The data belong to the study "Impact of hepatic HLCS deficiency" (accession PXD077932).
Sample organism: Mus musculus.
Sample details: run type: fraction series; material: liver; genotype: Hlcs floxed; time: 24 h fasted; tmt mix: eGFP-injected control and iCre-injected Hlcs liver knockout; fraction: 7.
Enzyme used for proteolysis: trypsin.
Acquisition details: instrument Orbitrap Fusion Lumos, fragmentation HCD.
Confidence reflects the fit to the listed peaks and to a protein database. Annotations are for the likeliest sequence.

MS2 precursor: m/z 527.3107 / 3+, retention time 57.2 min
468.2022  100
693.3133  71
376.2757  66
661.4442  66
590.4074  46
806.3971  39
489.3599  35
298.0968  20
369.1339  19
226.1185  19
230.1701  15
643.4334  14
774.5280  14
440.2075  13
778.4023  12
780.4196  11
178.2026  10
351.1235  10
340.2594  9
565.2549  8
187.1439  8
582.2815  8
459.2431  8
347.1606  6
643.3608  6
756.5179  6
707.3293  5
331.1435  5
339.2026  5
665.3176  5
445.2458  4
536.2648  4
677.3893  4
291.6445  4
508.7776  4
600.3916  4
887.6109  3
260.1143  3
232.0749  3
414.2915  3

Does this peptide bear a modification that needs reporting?
Yes, list carbamidomethylation on C2 and a TMT 6/10/11-plex tag on K12.

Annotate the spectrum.
226.12	int(PQ)
230.17	cleaved tag
232.07	int(C[Carbamidomethyl]A)
298.10	b2
331.14	int(C[Carbamidomethyl]AV)
339.20	int(PQL)
347.16	b6 2+
351.12	b3-H2O
369.13	b3
376.28	y1
440.21	a4
468.20	b4
489.36	y2
565.25	b5
590.41	y3
643.43	y4-H2O
661.44	y4
665.32	a6
693.31	b6
756.52	y5-H2O
774.53	y5
778.40	a7
806.40	b7
887.61	y6

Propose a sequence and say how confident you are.
HC[Carbamidomethyl]AVPQLIATLK[TMT6plex], 0.99